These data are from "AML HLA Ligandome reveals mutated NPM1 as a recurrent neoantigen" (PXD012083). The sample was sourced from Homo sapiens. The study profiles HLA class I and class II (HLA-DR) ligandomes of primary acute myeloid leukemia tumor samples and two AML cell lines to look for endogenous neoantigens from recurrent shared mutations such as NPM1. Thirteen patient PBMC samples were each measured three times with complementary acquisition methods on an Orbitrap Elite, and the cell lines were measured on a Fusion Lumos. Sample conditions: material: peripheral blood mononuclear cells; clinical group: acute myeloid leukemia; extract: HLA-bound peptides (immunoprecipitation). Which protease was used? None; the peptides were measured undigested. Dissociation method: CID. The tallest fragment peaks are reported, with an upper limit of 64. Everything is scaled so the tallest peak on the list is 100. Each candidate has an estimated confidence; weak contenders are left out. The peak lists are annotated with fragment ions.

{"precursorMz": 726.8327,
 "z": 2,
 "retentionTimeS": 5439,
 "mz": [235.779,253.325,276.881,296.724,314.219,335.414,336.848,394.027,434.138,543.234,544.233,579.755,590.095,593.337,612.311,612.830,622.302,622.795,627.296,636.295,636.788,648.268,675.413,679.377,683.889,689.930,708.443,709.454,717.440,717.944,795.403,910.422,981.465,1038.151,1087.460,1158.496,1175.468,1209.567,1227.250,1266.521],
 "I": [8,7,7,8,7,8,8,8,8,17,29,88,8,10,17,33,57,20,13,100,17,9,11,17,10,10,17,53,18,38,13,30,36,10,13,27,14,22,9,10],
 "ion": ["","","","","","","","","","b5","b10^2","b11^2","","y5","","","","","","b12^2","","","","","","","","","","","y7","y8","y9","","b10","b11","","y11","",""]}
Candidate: NEDLADSDARALY (near certain)
PTMs: none
Chemical formula: C60H93N17O25
Monoisotopic mass: 1451.6529 Da
Matched intensity: 46%
Order not fixed by the main ion series: N1-E2, D3-L4, S7-D8, A9-R10